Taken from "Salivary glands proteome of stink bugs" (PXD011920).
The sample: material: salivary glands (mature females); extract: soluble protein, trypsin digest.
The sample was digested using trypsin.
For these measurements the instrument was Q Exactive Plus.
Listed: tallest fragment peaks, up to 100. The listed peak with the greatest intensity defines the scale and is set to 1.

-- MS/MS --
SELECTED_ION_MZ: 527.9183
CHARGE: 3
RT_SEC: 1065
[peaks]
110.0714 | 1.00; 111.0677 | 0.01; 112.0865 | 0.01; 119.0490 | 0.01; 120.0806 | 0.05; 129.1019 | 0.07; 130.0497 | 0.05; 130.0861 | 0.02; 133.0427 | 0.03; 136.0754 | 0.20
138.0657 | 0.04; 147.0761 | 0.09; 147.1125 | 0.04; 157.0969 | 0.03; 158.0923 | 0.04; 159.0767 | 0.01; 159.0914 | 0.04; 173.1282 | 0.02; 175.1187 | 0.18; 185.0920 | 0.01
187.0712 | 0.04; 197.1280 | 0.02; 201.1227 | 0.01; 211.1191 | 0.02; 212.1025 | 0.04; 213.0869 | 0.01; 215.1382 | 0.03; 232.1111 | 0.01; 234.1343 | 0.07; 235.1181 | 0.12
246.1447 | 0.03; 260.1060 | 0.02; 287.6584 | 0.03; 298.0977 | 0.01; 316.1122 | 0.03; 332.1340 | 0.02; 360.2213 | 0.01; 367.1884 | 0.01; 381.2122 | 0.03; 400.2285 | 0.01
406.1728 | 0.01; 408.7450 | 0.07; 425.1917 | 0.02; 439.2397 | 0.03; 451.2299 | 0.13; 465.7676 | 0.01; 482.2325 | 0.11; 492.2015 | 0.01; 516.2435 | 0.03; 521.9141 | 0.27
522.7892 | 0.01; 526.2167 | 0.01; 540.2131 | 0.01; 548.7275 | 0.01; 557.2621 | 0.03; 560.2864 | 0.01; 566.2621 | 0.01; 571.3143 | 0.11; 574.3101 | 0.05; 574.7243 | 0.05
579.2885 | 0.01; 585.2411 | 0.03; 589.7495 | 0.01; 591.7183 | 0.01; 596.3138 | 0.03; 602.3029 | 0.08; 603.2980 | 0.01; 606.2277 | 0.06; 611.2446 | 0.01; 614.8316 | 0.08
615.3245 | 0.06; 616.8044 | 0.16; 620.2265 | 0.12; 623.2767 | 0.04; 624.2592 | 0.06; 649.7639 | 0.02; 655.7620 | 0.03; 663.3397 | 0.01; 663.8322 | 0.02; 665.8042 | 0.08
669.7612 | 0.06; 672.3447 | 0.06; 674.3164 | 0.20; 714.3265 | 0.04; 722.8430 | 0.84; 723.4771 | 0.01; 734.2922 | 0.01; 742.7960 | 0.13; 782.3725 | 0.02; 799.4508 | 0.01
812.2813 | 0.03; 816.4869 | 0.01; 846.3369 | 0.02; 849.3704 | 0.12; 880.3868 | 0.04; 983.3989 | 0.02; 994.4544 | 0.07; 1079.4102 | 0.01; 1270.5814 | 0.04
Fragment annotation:
mz,ion
175.12,y1 +R
451.23,y3 +FE
566.26,y4 +D
623.28,y5 +G
849.37,y7 +PE
425.19,y7 2+
616.80,y10 2+ +NLR
674.32,y11 2+ +D
722.84,y12 2+ +P
482.23,y12 3+
235.12,b2 +HP
367.19,b6 2+
158.09,y1-NH3
665.80,y11-NH3 2+
714.33,y12-NH3 2+
332.13,b3-H2O
557.26,b10-H2O 2+
521.91,parent-H2O 3+
159.08,internal EG-CO
185.09,internal PD-CO
187.07,internal EG
213.09,internal PD
596.31,internal PDNLR
110.07,imm H
112.09,imm R-NH3
120.08,imm F
Rank 1: HPDNLRPEGDFER
How sure: secure
Mods: none
Monoisotopic mass: 1580.7332 Da
Explained intensity: 58%
Bonds covered: 8 of 12
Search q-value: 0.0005
Neutral mass: 1580.733 Da